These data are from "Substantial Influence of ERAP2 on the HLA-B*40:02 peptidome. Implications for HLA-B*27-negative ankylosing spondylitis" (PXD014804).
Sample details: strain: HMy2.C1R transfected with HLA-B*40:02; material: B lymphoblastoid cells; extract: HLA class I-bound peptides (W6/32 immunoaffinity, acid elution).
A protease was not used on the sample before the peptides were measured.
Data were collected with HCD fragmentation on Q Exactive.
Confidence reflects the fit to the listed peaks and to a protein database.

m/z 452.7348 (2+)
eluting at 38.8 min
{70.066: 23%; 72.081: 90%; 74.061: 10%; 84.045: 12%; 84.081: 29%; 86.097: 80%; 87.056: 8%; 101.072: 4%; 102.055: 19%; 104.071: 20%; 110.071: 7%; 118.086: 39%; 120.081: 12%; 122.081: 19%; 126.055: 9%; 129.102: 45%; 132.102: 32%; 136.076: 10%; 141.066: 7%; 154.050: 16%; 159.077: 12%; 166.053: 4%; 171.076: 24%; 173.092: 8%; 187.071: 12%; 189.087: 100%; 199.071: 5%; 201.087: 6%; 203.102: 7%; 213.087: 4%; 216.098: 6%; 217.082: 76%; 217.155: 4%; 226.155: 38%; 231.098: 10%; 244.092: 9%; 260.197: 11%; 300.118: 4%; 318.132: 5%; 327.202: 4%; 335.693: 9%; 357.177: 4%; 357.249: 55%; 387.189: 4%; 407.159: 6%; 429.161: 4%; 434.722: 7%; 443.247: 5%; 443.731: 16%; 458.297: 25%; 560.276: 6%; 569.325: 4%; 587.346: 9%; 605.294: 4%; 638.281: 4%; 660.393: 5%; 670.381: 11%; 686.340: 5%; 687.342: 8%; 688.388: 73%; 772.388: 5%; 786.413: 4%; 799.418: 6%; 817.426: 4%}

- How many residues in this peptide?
  8 amino acid residues.

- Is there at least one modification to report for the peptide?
  None.

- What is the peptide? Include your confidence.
  SETETPKL (very high, 99%)

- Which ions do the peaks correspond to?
  132.102,y1
260.197,y2
357.249,y3
458.297,y4
587.346,y5
688.388,y6
817.426,y7
217.082,b2
318.132,b3
387.189,b7++
569.325,y5-H2O
670.381,y6-H2O
335.693,y6-H2O++
799.418,y7-H2O
199.071,b2-H2O
300.118,b3-H2O
429.161,b4-H2O
189.087,a2
443.731,parent-H2O++
203.102,int. ET-CO
213.087,int. ET-H2O
226.155,int. PK
231.098,int. ET
327.202,int. TPK
70.066,immonium P
74.061,immonium T
84.045,immonium E-H2O
84.081,immonium K-NH3
86.097,immonium L/I
102.055,immonium E

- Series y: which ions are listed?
  y1, y2, y3, y4, y5, y6 and y7.